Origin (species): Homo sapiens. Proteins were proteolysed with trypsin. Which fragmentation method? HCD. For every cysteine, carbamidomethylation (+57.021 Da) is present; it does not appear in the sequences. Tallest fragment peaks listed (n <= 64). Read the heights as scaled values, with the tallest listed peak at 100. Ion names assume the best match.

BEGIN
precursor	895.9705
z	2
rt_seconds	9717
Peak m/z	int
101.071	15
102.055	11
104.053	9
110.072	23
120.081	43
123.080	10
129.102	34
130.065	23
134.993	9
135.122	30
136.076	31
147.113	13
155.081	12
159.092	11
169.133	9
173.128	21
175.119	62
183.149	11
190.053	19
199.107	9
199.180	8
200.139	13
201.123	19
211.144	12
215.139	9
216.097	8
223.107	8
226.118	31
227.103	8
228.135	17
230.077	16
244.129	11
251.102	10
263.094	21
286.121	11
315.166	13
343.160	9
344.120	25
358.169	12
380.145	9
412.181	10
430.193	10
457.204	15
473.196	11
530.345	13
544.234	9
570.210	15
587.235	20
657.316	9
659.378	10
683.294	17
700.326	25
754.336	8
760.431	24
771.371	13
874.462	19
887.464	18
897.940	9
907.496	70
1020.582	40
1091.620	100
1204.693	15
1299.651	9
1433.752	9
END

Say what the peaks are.
- 175.119: y1
- 530.345: y4
- 659.378: y5
- 760.431: y6
- 907.496: y7
- 1020.582: y8
- 1091.620: y9
- 1204.693: y10
- 1433.752: y12
- 244.129: b2
- 358.169: b3
- 473.196: b4
- 587.235: b5
- 700.326: b6
- 771.371: b7
- 226.118: b2-H2O
- 570.210: b5-NH3
- 683.294: b6-NH3
- 754.336: b7-NH3
- 887.464: precursor-NH3^2
- 200.139: int(IN-CO)
- 228.135: int(IN)
- 230.077: int(ND)
- 343.160: int(IND)
- 344.120: int(NDN)
- 457.204: int(INDN)
- 101.071: immonium Q
- 102.055: immonium E
- 120.081: immonium F

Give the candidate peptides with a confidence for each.
[+43.0058]-SINDNIAIFTEVQKR, confident

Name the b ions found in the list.
b2, b3, b4, b5, b6 and b7.

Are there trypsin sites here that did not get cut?
It contains 1, located after K14.

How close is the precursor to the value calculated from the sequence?
The computed m/z is 895.9734; the error is therefore -3.2 ppm.